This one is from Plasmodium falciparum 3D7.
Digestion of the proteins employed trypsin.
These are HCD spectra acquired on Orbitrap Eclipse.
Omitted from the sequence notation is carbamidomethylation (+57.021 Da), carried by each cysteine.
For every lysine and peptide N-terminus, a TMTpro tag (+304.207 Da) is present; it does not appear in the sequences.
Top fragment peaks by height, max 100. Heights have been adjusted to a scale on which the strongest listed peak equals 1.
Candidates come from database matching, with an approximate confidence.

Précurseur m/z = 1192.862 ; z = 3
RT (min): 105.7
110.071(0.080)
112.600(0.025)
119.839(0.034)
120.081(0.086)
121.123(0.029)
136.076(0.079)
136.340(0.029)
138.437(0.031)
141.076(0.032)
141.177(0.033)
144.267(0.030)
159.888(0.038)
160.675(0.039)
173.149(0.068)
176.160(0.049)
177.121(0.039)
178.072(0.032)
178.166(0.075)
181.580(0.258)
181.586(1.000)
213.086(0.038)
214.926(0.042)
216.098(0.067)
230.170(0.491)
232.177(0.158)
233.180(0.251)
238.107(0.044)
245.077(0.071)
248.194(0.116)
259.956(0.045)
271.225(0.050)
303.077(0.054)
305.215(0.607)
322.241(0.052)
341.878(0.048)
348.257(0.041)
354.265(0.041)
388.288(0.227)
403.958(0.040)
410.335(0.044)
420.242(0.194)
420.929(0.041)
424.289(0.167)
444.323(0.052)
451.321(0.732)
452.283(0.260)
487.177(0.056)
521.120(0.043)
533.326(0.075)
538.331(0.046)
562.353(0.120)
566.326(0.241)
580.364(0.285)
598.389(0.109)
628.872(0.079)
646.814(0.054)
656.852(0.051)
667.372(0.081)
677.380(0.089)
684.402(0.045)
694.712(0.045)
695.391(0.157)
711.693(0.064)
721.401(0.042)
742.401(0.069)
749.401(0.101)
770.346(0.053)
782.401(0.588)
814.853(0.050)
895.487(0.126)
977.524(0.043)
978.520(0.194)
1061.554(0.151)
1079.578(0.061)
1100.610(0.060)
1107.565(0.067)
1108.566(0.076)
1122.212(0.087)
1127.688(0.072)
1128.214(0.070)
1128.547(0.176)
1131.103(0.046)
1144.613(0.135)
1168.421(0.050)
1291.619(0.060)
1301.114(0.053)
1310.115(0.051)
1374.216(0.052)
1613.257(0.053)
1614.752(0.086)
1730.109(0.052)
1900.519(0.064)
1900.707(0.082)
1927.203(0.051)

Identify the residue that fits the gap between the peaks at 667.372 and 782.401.
A residue mass of 115.027, that of aspartate (D), matches the observed gap of 115.029.

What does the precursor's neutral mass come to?
3575.564 Da. Working: subtract the proton mass 1.00728 from the m/z, then multiply by 3.

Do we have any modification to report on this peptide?
Yes. What should be reported: phosphorylation on T6 and phosphorylation on S8.

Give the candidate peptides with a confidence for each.
1. FNTDLT[+79.9663]ES[+79.9663]DMDEVDEDEKDEK - 0.99

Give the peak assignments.
451.321 y1 | 580.364 y2 | 695.391 y3 | 1127.688 y4 | 628.872 y5^2 | 452.283 b1 | 566.326 b2 | 667.372 b3 | 782.401 b4 | 895.487 b5 | 562.353 y2-18 | 677.380 y3-18 | 978.520 b6-98 | 1107.565 b7-98 | 424.289 a1 | 538.331 a2 | 120.081 imm F | 305.215 cleaved tag | 1108.566 b7-98 iso1

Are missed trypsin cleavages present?
1, namely after K18.